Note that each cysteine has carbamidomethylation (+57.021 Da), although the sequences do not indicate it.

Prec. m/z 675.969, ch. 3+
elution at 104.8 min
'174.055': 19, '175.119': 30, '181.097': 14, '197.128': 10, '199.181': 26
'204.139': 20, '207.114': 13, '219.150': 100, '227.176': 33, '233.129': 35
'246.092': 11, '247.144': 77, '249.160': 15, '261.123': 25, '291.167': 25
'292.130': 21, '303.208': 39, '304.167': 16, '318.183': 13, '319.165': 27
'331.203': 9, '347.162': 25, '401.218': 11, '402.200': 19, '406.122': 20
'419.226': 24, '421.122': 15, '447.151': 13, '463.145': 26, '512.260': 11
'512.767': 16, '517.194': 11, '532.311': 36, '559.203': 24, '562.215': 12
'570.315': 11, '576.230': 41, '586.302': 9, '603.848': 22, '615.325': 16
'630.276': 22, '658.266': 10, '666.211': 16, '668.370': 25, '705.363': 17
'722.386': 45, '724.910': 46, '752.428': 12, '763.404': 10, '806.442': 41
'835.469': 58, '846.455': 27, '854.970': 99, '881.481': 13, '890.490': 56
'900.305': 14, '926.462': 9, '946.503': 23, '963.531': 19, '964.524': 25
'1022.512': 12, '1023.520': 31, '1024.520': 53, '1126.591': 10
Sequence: MNCMEYAYQLW[+3.9949]LQGSK, 0.90
Theoretical neutral mass: 2024.8794 Da
Share of listed intensity explained: 22%
Backbone bonds with an ion: 10 of 15
Precursor neutral mass: 2024.885 Da
Peak annotations: b2 246.092, y3 291.167, y4-H2O 401.218, y4-NH3 402.200, b3 406.122, y4 419.226, internal CME 421.122, y5 532.311, b5 666.211, y6-NH3 705.363, y6 722.386, y7 835.469, b7 900.305, y8-NH3 946.503, y8 963.531, y9 1126.591

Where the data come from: Material from Bombyx mori was analysed. Conditions of this sample: material: whole animal; time: egg, freshly laid (white); stage: egg. The peptides result from digestion with trypsin. Setup: Orbitrap Exploris 480, HCD.